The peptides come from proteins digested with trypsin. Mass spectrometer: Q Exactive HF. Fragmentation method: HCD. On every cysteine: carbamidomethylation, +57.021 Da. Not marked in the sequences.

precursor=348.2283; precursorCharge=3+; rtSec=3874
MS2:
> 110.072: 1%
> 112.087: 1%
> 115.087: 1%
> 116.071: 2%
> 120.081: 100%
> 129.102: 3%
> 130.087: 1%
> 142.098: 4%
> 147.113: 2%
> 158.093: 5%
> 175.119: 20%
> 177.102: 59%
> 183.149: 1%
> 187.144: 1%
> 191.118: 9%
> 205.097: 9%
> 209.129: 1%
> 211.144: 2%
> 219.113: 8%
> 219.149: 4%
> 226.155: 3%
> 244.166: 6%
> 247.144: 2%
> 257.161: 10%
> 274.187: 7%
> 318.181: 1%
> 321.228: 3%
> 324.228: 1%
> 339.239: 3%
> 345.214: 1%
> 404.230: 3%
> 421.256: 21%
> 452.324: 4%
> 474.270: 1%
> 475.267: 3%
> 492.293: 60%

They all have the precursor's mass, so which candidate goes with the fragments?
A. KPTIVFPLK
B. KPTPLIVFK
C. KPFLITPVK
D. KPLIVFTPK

Answer: D
b and y ions matched: 2 for A, 2 for B, 2 for C and 6 for D.

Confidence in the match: confident, 99%
Ions assigned: immonium F (120.08); y1-H2O (129.10); y1-NH3 (130.09); y1 (147.11); b2-NH3 (209.13); b2 (226.16); y2 (244.17); b3-H2O (321.23); int. PLI (324.23); b3 (339.24); y3 (345.21); b4 (452.32); y4-H2O (474.27)